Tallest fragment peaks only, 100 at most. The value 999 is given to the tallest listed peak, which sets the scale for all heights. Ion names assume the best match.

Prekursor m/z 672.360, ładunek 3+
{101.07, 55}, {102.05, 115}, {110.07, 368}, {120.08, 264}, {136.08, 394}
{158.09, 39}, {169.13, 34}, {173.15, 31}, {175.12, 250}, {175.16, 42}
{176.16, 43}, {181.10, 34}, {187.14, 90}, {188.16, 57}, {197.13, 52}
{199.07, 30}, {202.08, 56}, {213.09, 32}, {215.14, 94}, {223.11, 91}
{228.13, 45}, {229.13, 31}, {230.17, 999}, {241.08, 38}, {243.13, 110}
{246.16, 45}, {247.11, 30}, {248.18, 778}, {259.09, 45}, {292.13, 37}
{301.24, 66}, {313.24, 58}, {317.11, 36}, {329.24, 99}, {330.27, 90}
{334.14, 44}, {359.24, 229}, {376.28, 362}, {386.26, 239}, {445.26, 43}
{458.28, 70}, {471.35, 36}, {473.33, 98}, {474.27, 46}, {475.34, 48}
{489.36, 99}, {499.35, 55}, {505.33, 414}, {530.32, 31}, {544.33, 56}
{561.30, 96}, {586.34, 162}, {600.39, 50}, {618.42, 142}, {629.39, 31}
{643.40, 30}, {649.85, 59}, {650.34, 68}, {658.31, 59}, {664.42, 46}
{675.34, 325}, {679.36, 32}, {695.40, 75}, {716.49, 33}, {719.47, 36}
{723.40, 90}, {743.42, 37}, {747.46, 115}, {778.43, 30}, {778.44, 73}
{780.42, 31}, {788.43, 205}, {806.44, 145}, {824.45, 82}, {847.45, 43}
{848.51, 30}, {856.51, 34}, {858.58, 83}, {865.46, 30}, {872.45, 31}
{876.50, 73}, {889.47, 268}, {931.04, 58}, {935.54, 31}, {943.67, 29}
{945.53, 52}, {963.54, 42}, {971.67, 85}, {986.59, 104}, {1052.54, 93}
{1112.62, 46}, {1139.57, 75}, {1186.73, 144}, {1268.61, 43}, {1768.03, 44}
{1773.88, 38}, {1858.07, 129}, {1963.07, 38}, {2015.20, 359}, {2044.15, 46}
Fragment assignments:
m/z 102.05: imm. E
m/z 120.08: imm. F
m/z 136.08: imm. Y
m/z 158.09: y1-17
m/z 175.12: y1
m/z 229.13: y2-17
m/z 230.17: whole tag
m/z 246.16: y2
m/z 317.11: internal NSD
m/z 359.24: y3
m/z 474.27: y4
m/z 505.33: b2
m/z 561.30: y5
m/z 600.39: internal K(+229.16)LE
m/z 618.42: b3
m/z 658.31: y6-17
m/z 675.34: y6
m/z 719.47: a4
m/z 747.46: b4
m/z 788.43: y7
m/z 848.51: a5
m/z 872.45: y8-17
m/z 876.50: b5
m/z 889.47: y8
m/z 935.54: a6
m/z 945.53: b6-18
m/z 963.54: b6
m/z 1052.54: y9
m/z 1139.57: y10
m/z 1268.61: y11
Peptide candidates:
  FK(+229.16)LEESYTLNSDLAR (99%)
Modified residues: a TMT 6/10/11-plex tag on K2; Monoisotopic mass: 2014.0574 Da; Explained intensity: 43%; Backbone bonds with an ion: 13 of 14; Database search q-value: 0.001; Organism: Homo sapiens; Precursor neutral mass: 2014.058 Da; Order not fixed by the main ion series: F1-K2

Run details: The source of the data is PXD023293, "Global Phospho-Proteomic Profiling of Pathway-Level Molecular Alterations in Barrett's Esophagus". Derived from Homo sapiens. The sample: material: esophageal biopsy; multiplexed: Barrett's esophagus, paired adjacent normal and non-Barrett's control biopsies. Peptides were generated by digestion with trypsin. Acquisition was done on Q Exactive HF-X. Fragments with a clear isotope pattern were recalculated as singly charged ions.